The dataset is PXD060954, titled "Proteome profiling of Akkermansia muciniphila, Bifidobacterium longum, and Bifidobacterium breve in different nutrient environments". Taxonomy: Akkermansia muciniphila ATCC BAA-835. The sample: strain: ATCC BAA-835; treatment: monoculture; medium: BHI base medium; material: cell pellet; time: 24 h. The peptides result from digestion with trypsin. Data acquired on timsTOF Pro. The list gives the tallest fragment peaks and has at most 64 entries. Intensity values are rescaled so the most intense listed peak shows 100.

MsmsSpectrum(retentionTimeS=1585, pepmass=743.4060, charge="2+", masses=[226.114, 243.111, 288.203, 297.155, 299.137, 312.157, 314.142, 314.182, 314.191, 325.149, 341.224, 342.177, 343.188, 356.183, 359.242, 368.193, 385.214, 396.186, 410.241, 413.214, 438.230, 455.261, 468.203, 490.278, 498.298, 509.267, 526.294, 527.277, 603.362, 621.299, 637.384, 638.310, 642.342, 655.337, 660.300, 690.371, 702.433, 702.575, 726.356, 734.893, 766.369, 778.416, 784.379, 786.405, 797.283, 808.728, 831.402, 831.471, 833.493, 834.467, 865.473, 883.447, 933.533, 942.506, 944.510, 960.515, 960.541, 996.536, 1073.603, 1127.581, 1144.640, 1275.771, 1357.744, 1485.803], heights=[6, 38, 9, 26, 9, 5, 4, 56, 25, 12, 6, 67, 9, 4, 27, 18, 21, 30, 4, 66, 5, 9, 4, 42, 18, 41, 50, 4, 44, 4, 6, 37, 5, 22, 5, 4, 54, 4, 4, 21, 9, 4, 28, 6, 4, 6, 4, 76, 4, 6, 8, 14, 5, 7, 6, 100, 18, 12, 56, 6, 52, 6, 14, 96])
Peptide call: AGNVALEEVIMALR - 0.99
Formula: C64H112N18O20S; Mass error: -3.1 ppm; Share of listed intensity explained: 79%; Bonds covered: 11 of 13; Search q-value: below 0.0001; Protein: 2-isopropylmalate synthase (leuA, B2ULC1); Position in protein: 237-250; Taxon: Akkermansia muciniphila; Measured neutral mass: 1484.797 Da; Residues the ladder does not order: A1-G2, L13-R14
Marked peaks:
m/z 288.203: y2
m/z 359.242: y3
m/z 490.278: y4
m/z 603.362: y5
m/z 702.433: y6
m/z 831.471: y7
m/z 960.515: y8
m/z 1073.603: y9
m/z 1144.640: y10
m/z 1357.744: y12
m/z 243.111: b3
m/z 342.177: b4
m/z 413.214: b5
m/z 526.294: b6
m/z 655.337: b7
m/z 784.379: b8
m/z 883.447: b9
m/z 996.536: b10
m/z 1127.581: b11
m/z 942.506: y8-H2O
m/z 325.149: b4-NH3
m/z 396.186: b5-NH3
m/z 509.267: b6-NH3
m/z 638.310: b7-NH3
m/z 766.369: b8-H2O
m/z 314.182: a4
m/z 734.893: parent-NH3++
m/z 1485.803: parent